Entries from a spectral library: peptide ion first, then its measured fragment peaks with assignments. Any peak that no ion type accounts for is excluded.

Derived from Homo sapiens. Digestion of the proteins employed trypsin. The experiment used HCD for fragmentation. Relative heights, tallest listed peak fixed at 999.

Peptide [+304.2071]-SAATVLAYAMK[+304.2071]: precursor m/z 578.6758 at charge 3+
136.075 622 Imm-Y
157.133 20 internal-LA-CO
185.128 25 internal-LA
185.164 15 internal-VL-CO
207.112 175 internal-AY-CO
213.159 22 internal-VL
235.107 106 internal-AY
291.685 12 y2²⁺
305.214 56 tag ion
306.144 15 internal-AYA
348.190 12 internal-LAY
392.245 46 b1
451.320 481 y1
463.284 80 b2
506.326 16 a3
534.321 201 b3
582.360 559 y2
607.372 30 a4
617.357 523 b4-H2O
635.368 819 b4
653.397 393 y3
706.442 74 a5
716.426 189 b5-H2O
734.436 999 b5
816.459 165 y4
819.522 14 a6
847.520 197 b6
887.497 79 y5
918.557 202 b7
Chance of being right: 0.99

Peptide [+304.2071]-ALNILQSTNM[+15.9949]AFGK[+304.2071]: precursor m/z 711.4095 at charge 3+
120.081 977 Imm-F
305.215 525 tag ion
348.258 56 a1
376.253 205 b1
451.321 999 y1
489.336 209 b2
508.342 648 y2
603.378 813 b3
638.387 63 y3-NH3
655.409 499 y3
688.469 115 a4
716.462 777 b4
726.447 271 y4
809.486 65 y5-CH4SO
829.547 474 b5
923.529 63 y6-CH4SO
957.605 123 b6
Chance of being right: 0.99

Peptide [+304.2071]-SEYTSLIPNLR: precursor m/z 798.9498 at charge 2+
112.087 77 Imm-R-NH3
136.075 86 Imm-Y
158.092 102 y1-NH3
175.119 858 y1
271.176 124 y2-NH3
288.203 138 y2
305.215 122 tag ion
325.187 230 internal-IPN
364.252 72 a1
385.219 225 y3-NH3
392.248 222 b1
482.271 684 y4-NH3
493.295 120 a2
499.298 999 y4
521.290 311 b2
595.355 78 y5-NH3
612.381 210 y5
656.356 91 a3
684.353 236 b3
725.464 162 y6
767.392 63 b4-H2O
785.398 201 b4
789.944 91 precursor-H2O²⁺
812.495 269 y7
844.437 53 a5
854.421 369 b5-H2O
872.432 649 b5
913.548 218 y8
957.522 170 a6
967.505 263 b6-H2O
985.516 612 b6
1070.604 47 a7
1076.607 542 y9
1098.600 388 b7
1187.645 39 y10-H2O
1205.649 246 y10
1405.746 59 b10-NH3
1406.740 87 b10-NH3+i
Chance of being right: 0.99

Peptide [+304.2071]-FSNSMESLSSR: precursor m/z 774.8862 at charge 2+
112.087 213 Imm-R-NH3
120.081 135 Imm-F
158.093 286 y1-NH3
175.119 839 y1
245.124 188 y2-NH3
262.151 162 y2
305.215 485 tag ion
332.156 226 y3-NH3
349.182 138 y3
424.289 359 a1
452.284 420 b1
462.266 140 y4
539.317 102 b2
549.245 70 y10²⁺
549.298 999 y5
653.357 194 b3
678.335 99 y6
712.391 74 a4
722.380 105 b4-H2O
740.391 557 b4
765.879 259 precursor-H2O²⁺
809.379 181 y7
871.434 243 b5
896.412 339 y8
993.428 130 y9-NH3
1000.468 405 b6
1010.455 256 y9
1069.493 170 b7-H2O
1087.498 265 b7
1097.489 712 y10
1182.587 72 b8-H2O
1357.609 169 b10-NH3
Chance of being right: 0.99

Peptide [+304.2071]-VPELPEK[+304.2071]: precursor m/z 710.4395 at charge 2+
199.107 34 internal-PE-CO
227.102 142 internal-PE
305.214 364 tag ion
340.186 86 internal-PEL
376.288 524 a1
404.283 999 b1
437.237 13 internal-PELP
451.320 233 y1
566.281 14 internal-PELPE
580.361 43 y2
602.383 23 a3
630.377 196 b3
659.404 26 y3-H2O
677.414 886 y3
715.467 36 a4
743.461 148 b4
790.497 219 y4
901.530 14 y5-H2O
919.541 30 y5
969.557 13 b6
998.582 17 y6-H2O
1016.592 658 y6
Chance of being right: 0.99